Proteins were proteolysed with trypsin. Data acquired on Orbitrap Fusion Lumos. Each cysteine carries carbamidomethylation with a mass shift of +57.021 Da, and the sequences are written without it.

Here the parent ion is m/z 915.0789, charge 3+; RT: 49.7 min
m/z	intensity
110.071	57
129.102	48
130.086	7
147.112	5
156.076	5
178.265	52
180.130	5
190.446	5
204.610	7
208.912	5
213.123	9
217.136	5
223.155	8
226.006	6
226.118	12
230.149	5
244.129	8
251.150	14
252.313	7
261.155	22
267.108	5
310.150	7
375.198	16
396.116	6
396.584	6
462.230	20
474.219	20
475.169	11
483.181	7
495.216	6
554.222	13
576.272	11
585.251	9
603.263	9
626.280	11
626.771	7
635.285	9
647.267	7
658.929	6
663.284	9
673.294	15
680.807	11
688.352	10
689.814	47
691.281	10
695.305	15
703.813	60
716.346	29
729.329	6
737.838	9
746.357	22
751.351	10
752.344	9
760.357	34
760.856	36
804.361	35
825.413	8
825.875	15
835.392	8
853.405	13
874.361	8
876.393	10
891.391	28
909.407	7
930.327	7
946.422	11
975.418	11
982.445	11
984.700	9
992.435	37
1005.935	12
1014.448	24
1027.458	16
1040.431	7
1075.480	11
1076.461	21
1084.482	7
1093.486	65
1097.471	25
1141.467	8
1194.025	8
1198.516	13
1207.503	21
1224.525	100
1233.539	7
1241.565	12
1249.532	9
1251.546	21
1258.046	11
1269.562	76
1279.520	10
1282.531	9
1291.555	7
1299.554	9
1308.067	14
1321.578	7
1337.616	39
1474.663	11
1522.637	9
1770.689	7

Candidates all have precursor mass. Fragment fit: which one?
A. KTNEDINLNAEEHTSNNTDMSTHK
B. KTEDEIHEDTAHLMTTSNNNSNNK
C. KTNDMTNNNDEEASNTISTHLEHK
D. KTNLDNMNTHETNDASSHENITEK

Answer: B
Ion matches (b and y): 3 for A, 31 for B, 3 for C and 4 for D.

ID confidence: confident, 99%
Peak labels: y11 at 1224.525; b11 at 1269.562; y10 at 1093.486; b12++ at 703.813; immonium H at 110.071; y1-H2O at 129.102; y12 at 1337.616; y9 at 992.435; b13++ iso1 at 760.856; y7 at 804.361; b13++ at 760.357; b6 at 716.346; y8 at 891.391; b9 at 1097.471; y18++ at 1014.448; y2 at 261.155; y11-NH3 at 1207.503; y10-NH3 at 1076.461; b11-H2O at 1251.546; b4 at 474.219; y4 at 462.230; y3 at 375.198; b18++ at 1027.458; b14++ at 825.875; y6-NH3 at 673.294; b12-NH3++ at 695.305; y23++ at 1308.067; internal-IH at 251.150; b10 at 1198.516; b7 at 853.405; a11 at 1241.565; y18-NH3++ at 1005.935; b8 at 982.445; internal-TEDE at 475.169; y9-NH3 at 975.418; y5 at 576.272; b11-H2O++ at 626.280; y10-H2O at 1075.480; y13 at 1474.663; b13-H2O++ at 751.351; a6 at 688.352; b15++ at 876.393; y13++ at 737.838; b5 at 603.263; b2-NH3 at 213.123; b11++ at 635.285; y23-NH3++ at 1299.554; b5-H2O at 585.251; internal-IH-CO at 223.155; y8-NH3 at 874.361; y2-NH3 at 244.129; a7 at 825.413; b7-H2O at 835.392; b22-NH3++ at 1233.539; b19++ at 1084.482; precursor-NH3+++ at 909.407; internal-HEDT at 483.181; b11-NH3++ at 626.771; internal-TAH at 310.150; y1-NH3 at 130.086; internal-DEIH at 495.216; y13-NH3++ at 729.329; y1 at 147.112; b2 at 230.149; internal-HE at 267.108